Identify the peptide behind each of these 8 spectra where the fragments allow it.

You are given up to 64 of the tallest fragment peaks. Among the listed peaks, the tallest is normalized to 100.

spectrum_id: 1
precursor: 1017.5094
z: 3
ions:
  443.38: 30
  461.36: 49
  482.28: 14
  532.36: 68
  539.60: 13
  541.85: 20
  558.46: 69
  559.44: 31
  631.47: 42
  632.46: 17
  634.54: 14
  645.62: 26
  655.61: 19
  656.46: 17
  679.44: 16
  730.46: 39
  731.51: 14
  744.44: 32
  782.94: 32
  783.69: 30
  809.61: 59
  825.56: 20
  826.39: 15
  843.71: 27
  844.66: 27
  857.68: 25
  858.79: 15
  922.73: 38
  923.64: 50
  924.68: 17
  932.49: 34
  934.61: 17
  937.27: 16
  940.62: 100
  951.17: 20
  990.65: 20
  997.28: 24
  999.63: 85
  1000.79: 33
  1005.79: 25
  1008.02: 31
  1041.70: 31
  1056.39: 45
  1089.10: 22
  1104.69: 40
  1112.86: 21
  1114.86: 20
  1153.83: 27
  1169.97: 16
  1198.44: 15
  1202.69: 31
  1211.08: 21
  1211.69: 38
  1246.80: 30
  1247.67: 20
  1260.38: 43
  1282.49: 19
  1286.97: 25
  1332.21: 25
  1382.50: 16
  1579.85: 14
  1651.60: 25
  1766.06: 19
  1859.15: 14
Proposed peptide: EQTLNQLLTEM[+15.9949]DGFEGNTGIIVVAATNR
Match confidence: fairly high
Peak assignments:
940.62 → b8
532.36 → y5
461.36 → y4
1056.39 → y20(2+)
1260.38 → b23(2+)
631.47 → y6
1104.69 → b20(2+)
730.46 → y7
1041.70 → b9
843.71 → y8
1286.97 → b24-H2O(2+)
1005.79 → y19(2+)
1211.08 → b22(2+)
1112.86 → y21(2+)
825.56 → y8-H2O
1114.86 → y11
632.46 → y6 iso1
731.51 → y7 iso1

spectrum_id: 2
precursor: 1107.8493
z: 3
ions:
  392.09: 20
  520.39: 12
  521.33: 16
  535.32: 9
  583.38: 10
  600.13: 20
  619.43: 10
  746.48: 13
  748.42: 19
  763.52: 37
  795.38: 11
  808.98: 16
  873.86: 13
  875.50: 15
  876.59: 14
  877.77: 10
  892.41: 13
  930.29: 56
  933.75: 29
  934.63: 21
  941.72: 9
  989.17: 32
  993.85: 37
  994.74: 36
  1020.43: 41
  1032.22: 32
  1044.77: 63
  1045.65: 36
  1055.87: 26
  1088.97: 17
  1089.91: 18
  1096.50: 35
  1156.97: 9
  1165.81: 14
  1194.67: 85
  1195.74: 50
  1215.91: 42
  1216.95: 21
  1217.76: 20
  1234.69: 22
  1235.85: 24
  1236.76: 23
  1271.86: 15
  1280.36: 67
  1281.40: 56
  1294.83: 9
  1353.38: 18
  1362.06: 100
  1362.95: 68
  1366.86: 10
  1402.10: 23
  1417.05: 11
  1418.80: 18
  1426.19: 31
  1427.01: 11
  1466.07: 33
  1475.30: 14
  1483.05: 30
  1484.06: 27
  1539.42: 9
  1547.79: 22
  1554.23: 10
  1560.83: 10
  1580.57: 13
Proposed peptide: DIENQYETQITQIEH[+57.0215]EVSSSGQEVQSSAK
Match confidence: low
Lower-ranked matches: DIENQYETQITQIEHE[+57.0215]VSSSGQEVQSSAK [very low]
Peak assignments, taking the likeliest candidate:
1362.06 → y24(2+)
1194.67 → y12
1280.36 → y23(2+)
1044.77 → y19(2+)
930.29 → y17(2+)
1195.74 → y12 iso1
1215.91 → y22(2+)
1020.43 → y10
993.85 → y18(2+) or b8
763.52 → b6
1466.07 → b25(2+)
1032.22 → y27(3+)
989.17 → y26(3+)
1483.05 → y26(2+)
933.75 → y9
1055.87 → b17-H2O(2+)
1402.10 → b24(2+)
1234.69 → b10
934.63 → y9 iso1
748.42 → y7
808.98 → y15(2+)
875.50 → b7-NH3
873.86 → y16(2+)
746.48 → b6-NH3
892.41 → b7
520.39 → y5
1417.05 → y25-H2O(2+)
583.38 → b5-NH3
619.43 → y6
941.72 → b15-H2O(2+)

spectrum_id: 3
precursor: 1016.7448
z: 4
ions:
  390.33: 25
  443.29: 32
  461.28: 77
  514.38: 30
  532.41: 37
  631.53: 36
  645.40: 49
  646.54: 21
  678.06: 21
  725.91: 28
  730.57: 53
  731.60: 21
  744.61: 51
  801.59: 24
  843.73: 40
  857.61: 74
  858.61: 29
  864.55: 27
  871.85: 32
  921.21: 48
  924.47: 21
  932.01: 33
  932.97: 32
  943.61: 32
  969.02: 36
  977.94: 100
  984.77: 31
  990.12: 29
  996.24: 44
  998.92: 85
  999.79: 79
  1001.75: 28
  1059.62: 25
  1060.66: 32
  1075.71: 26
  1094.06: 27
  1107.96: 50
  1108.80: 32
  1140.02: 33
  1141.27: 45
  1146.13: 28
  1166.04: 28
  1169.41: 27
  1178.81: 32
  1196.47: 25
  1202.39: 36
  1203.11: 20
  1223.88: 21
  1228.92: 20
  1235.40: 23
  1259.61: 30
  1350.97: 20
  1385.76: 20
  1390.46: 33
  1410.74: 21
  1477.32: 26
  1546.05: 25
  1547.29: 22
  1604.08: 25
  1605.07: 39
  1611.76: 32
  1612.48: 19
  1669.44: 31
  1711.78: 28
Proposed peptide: GTGIGGGNDEREQTLNQLLTEM[+15.9949]DGFEGNTGVIVIAATNR
Match confidence: medium
Lower-ranked matches: GTGIGGGNDEREQTLNQLLTEM[+15.9949]DGFEGNTGIIVVAATNR [very low]
Peak assignments, taking the likeliest candidate:
977.94 → b19(2+)
461.28 → y4
857.61 → y8
744.61 → y7
645.40 → y6
921.21 → b18(2+)
532.41 → y5
1390.46 → b26(2+)
443.29 → b6
514.38 → y5-H2O
858.61 → y8 iso1
1166.04 → b22(2+)
864.55 → b17(2+)
1169.41 → y22(2+)
390.33 → y3
1604.08 → y29(2+)
646.54 → y6 iso1
1223.88 → b23(2+)
1228.92 → y12

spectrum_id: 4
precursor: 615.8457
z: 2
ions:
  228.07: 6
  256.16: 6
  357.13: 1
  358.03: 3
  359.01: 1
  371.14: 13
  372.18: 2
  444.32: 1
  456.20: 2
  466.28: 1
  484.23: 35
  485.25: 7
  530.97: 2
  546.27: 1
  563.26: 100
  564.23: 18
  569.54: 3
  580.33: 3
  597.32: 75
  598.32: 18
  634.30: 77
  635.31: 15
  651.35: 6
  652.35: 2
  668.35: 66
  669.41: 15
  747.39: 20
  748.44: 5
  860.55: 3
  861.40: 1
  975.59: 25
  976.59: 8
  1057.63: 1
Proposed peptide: [+57.0215]-VVDLLAPYQR
Match confidence: medium
Peak assignments:
563.26 → y4
634.30 → y5
597.32 → b5
668.35 → b6
484.23 → b4
975.59 → y8
747.39 → y6
564.23 → y4 iso1
598.32 → b5 iso1
635.31 → y5 iso1
669.41 → b6 iso1
371.14 → b3
976.59 → y8 iso1
485.25 → b4 iso1
256.16 → b2
651.35 → b6-NH3
228.07 → a2
860.55 → y7
580.33 → b5-NH3
456.20 → a4
372.18 → b3 iso1
652.35 → b6-NH3 iso1
546.27 → y4-NH3
861.40 → y7 iso1

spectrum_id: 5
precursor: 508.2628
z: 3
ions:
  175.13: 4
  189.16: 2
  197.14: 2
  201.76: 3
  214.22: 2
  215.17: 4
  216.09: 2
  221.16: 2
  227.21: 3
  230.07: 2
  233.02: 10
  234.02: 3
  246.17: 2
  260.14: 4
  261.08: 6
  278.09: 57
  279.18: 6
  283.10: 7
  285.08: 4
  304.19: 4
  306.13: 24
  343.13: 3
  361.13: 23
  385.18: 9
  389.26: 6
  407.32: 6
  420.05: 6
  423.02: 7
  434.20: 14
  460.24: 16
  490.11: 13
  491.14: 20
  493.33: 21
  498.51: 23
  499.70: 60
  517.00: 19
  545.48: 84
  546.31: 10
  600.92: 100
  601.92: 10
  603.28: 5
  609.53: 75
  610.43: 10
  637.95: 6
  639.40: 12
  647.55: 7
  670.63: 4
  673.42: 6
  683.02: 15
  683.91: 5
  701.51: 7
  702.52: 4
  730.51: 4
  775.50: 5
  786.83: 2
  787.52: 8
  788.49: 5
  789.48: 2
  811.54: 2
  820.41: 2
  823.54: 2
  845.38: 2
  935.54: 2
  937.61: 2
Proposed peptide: [+57.0215]-TFQGPPHGIQVER
Match confidence: medium
Peak assignments:
545.48 → y10(2+)
609.53 → y11(2+)
278.09 → a2
306.13 → b2
491.14 → b4
517.00 → y9(2+)
683.02 → y12(2+)
434.20 → b3
385.18 → y3-H2O
701.51 → y6
175.13 → y1
304.19 → y2
702.52 → y6 iso1
935.54 → y8

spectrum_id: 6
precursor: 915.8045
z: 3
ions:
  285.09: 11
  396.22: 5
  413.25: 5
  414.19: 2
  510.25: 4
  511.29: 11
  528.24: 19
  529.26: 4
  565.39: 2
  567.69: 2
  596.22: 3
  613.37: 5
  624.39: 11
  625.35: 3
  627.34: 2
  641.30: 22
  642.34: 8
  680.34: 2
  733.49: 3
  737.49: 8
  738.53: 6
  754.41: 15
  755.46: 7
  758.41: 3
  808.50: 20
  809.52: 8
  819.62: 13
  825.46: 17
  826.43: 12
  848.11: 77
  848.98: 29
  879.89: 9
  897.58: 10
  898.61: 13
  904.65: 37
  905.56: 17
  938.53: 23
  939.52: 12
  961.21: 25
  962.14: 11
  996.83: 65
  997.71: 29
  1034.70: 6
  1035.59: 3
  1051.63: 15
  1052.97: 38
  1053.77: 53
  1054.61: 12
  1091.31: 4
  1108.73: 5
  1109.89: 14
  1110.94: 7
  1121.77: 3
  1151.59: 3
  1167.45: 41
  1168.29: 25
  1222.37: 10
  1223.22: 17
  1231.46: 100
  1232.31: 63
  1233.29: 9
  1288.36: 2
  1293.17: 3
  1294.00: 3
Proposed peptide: [+57.0215]-NLQDIIAILGM[+15.9949]DELSEDDKLTVAR
Match confidence: very low
Peak assignments:
1231.46 → y22(2+)
848.11 → y15(2+)
996.83 → y18(2+)
1167.45 → y21(2+)
1052.97 → y19(2+)
904.65 → y16(2+)
961.21 → y17(2+)
938.53 → b8
641.30 → b5
808.50 → b7-NH3
528.24 → b4
825.46 → b7
754.41 → b6
1051.63 → b9
1109.89 → y20(2+)
819.62 → y14(2+)
826.43 → b7 iso1
939.52 → b8 iso1
511.29 → b4-NH3
285.09 → b2
1222.37 → y22-H2O(2+)
809.52 → b7-NH3 iso1
642.34 → b5 iso1
755.46 → b6 iso1
413.25 → b3
1108.73 → b10
613.37 → a5
396.22 → b3-NH3
529.26 → b4 iso1
510.25 → b4-H2O
414.19 → b3 iso1

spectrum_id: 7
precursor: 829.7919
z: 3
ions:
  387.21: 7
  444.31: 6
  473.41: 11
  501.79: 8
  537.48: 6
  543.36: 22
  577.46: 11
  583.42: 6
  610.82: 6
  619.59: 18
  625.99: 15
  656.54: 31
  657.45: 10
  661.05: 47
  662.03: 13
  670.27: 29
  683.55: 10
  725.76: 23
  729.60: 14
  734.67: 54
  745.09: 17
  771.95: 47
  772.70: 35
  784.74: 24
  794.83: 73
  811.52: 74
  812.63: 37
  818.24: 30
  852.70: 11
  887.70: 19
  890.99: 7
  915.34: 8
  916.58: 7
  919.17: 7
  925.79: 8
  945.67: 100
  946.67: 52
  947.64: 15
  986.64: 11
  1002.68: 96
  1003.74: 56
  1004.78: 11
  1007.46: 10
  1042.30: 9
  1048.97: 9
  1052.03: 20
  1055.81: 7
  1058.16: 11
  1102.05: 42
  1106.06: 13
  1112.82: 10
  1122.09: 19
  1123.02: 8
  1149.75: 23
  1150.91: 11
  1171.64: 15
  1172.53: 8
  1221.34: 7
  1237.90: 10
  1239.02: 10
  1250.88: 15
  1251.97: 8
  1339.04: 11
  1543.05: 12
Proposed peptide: [+57.0215]-VETGVIKPGTVVTFGPTGLTTEVK
Match confidence: medium
Lower-ranked matches: VE[+57.0215]TGVIKPGTVVTFGPTGLTTEVK [very low]
Peak assignments, taking the likeliest candidate:
945.67 → y9
1002.68 → y10
811.52 → b16-H2O(2+)
1003.74 → y10 iso1
734.67 → b14-H2O(2+)
946.67 → y9 iso1
661.05 → b13-H2O(2+)
771.95 → b15(2+)
1102.05 → y22(2+)
656.54 → b6
670.27 → b13(2+)
1149.75 → y11
543.36 → b5
1122.09 → b22(2+)
619.59 → b12(2+)
1250.88 → y12
625.99 → y12(2+)
1543.05 → b15
852.70 → y17(2+)
473.41 → y9(2+)
1150.91 → y11 iso1
577.46 → y5
657.45 → b6 iso1
1112.82 → b22-H2O(2+)
1237.90 → b12
1042.30 → y21-H2O(2+)
501.79 → y10(2+)
1251.97 → y12 iso1
387.21 → b3
444.31 → b4

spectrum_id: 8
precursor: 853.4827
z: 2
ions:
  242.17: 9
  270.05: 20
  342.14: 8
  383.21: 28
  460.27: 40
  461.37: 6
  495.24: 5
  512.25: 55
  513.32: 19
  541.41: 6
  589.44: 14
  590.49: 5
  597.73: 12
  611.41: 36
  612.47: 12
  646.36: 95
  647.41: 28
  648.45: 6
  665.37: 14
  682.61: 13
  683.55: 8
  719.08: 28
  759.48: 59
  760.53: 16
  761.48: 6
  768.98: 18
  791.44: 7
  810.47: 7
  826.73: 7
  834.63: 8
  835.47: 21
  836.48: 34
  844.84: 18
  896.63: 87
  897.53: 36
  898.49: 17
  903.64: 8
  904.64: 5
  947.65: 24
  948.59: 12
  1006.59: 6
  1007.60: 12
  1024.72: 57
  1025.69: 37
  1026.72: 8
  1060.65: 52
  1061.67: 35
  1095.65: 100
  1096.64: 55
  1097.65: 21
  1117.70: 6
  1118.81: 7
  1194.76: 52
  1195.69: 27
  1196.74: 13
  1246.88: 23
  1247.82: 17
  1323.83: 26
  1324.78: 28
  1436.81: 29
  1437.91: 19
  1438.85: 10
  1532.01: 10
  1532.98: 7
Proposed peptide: [+57.0215]-LVLEVAQHLGESVVR
Match confidence: medium
Peak assignments:
1095.65 → y10
646.36 → y6
896.63 → y8
759.48 → y7
1024.72 → y9
512.25 → b4
1096.64 → y10 iso1
1194.76 → y11
1060.65 → b9
460.27 → y4
1025.69 → y9 iso1
897.53 → y8 iso1
611.41 → b5
1061.67 → b9 iso1
1436.81 → y13
383.21 → b3
719.08 → y13(2+)
647.41 → y6 iso1
1324.78 → y12 iso1
1195.69 → y11 iso1
1323.83 → y12
947.65 → b8
1246.88 → b11
270.05 → b2
513.32 → b4 iso1
1437.91 → y13 iso1
844.84 → precursor-H2O(2+)
1247.82 → b11 iso1
760.53 → y7 iso1
589.44 → y5
682.61 → b6
597.73 → y11(2+)
612.47 → b5 iso1
948.59 → b8 iso1
1007.60 → y9-NH3
1532.01 → b14
242.17 → a2
683.55 → b6 iso1
810.47 → b7
1532.98 → b14 iso1
1117.70 → b10
461.37 → y4 iso1
1006.59 → y9-H2O
590.49 → y5 iso1
495.24 → b4-NH3

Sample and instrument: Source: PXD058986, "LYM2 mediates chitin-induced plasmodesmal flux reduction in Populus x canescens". Organism: Populus tremula x Populus alba. Protein digestion was performed with trypsin. For these measurements the instrument was LTQ Orbitrap Velos. Low-resolution MS/MS; allow 0.5 m/z on fragment masses.